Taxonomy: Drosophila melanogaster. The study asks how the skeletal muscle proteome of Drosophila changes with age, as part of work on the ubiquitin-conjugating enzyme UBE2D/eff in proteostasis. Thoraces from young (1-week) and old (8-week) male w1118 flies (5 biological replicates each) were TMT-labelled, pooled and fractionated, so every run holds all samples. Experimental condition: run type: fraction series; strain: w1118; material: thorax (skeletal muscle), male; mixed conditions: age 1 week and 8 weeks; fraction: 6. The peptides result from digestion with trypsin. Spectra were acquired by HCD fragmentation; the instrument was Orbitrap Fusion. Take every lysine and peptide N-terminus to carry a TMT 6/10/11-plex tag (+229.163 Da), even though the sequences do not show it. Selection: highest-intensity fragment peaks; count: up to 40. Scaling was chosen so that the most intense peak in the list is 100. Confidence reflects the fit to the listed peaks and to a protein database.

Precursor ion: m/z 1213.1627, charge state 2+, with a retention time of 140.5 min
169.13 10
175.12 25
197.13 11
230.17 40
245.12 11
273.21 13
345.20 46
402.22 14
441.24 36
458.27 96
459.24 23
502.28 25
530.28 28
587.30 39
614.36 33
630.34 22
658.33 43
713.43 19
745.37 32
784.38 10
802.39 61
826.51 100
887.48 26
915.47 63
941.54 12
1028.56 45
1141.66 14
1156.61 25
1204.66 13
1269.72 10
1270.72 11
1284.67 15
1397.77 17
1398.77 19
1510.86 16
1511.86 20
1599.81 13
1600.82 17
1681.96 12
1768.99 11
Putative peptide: DGGAGASGILQQLSDIVGVPVSR
Certainty: firm
Modifications: only the fixed ones | Chemical formula: C101[13C]4H178N29[15N]O35 | Mass error: -2.8 ppm | Matched intensity: 97% | Cleavages seen: 19 of 22 | Protein match: Protein hu-li tai shao (hts, Q02645) | Residues: 65-87 | Neutral mass: 2424.311 Da | Order taken from the database: G18-V19, P20-S22
Ion assignments: 169.13 = int(VP-CO) | 175.12 = y1 | 197.13 = int(VP) | 230.17 = tag ion | 245.12 = y2-NH3 | 345.20 = b1 | 402.22 = b2 | 441.24 = y4-NH3 | 458.27 = y4 | 459.24 = b3 | 502.28 = a4 | 530.28 = b4 | 587.30 = b5 | 614.36 = y6 | 630.34 = a6 | 658.33 = b6 | 713.43 = y7 | 745.37 = b7 | 784.38 = b8-H2O | 802.39 = b8 | 826.51 = y8 | 887.48 = a9 | 915.47 = b9 | 941.54 = y9 | 1028.56 = b10 | 1141.66 = y11 | 1156.61 = b11 | 1204.66 = parent-NH3++ | 1269.72 = y12 | 1270.72 = y12 13C | 1284.67 = b12 | 1397.77 = b13 | 1398.77 = b13 13C | 1510.86 = y14 | 1511.86 = y14 13C | 1599.81 = b15 | 1600.82 = b15 13C